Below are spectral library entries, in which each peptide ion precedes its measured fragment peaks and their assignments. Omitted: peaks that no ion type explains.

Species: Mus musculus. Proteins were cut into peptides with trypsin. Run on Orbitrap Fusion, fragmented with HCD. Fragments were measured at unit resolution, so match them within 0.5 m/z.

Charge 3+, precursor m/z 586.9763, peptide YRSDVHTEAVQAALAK
129.14 26 y1-H2O
147.20 25 y1
204.18 18 b3 2+
218.23 17 y2
313.18 12 y3-H2O
379.76 20 b6 2+
492.44 16 y10-H2O 2+
494.81 24 b8 2+
581.22 100 precursor-H2O 3+
601.22 17 y6
610.50 15 y12-H2O 2+
619.52 16 y12 2+
711.63 49 y14-H2O 2+
714.64 19 b13 2+
771.26 35 b14 2+ or y8
900.50 10 y9
1001.58 12 y10
ID confidence: 99%

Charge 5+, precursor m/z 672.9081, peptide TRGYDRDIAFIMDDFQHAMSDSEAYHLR
136.00 38 immonium Y
157.00 100 y1-H2O
175.10 36 y1
213.14 29 y3 2+
288.14 21 y2
294.65 30 y4 2+
330.22 16 y5 2+
425.26 33 y3
588.23 40 y4
598.38 23 b10 2+
603.07 31 y15 3+
655.03 40 b11 2+
659.27 38 y5
709.07 28 y12 2+
718.53 40 b18 3+
777.93 32 b13 2+
829.57 62 b21 3+
835.59 65 b14 2+
901.74 33 b23 3+
909.05 31 b15 2+
973.18 48 b16 2+
ID confidence: 99%

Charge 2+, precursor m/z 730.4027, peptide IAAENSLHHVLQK
147.13 58 y1
185.09 89 b2
256.17 42 b3
275.27 57 y2
388.24 61 y3
487.39 58 y4
593.51 38 b11 2+
638.51 70 y11 2+
673.81 100 y12 2+
721.64 62 precursor-H2O 2+
1072.66 51 b10
1185.66 60 b11
ID confidence: 99%

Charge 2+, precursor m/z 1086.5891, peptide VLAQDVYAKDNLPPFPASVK
213.19 11 b2
315.16 12 y3-H2O
333.23 9 y3
501.32 59 y5
502.30 14 y5 isotope
527.35 17 b5
626.35 11 b6
745.44 14 y7
842.49 100 y8
843.48 54 y8 isotope
945.30 10 y17 2+
955.65 9 y9
980.82 25 y18 2+
1069.59 14 y10
1103.58 9 b10
1184.64 18 y11
1185.61 11 y11 isotope
1217.63 9 b11
1312.69 21 y12
1330.67 39 b12
1331.63 32 b12 isotope
1383.74 20 y13
1546.72 17 y14
1547.79 15 y14 isotope
1671.84 9 b15
1672.86 9 b15 isotope
ID confidence: 99%